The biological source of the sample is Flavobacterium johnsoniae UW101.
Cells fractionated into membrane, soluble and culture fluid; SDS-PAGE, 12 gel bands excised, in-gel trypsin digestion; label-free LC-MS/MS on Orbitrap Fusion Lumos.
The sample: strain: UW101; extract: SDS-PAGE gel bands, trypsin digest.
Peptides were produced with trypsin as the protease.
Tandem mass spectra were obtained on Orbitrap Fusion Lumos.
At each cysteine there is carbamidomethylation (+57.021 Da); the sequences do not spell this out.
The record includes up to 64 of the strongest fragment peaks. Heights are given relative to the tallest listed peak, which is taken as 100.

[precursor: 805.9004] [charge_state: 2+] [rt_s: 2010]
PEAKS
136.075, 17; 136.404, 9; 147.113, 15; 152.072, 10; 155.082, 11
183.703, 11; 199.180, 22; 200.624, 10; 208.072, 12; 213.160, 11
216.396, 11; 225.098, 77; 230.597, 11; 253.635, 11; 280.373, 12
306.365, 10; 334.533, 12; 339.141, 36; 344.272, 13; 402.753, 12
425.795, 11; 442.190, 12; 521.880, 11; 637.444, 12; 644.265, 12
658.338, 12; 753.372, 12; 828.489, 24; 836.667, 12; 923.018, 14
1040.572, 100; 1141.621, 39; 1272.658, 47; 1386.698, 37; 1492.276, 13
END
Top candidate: SHNMTPDQIVEAIR - 0.90
Molecular formula: C67H111N21O23S
Precursor error: -1.2 ppm
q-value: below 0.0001
From protein: Acriflavin resistance protein (Fjoh_4285, A5FBY4)
Measured neutral mass: 1609.786 Da
Explained peaks: 213.160 = internal-IV | 225.098 = b_2 | 339.141 = b_3 | 442.190 = internal-TPDQ | 753.372 = y_13-H2O++ | 828.489 = y_7 | 1040.572 = y_9 | 1141.621 = y_10 | 1272.658 = y_11 | 1386.698 = y_12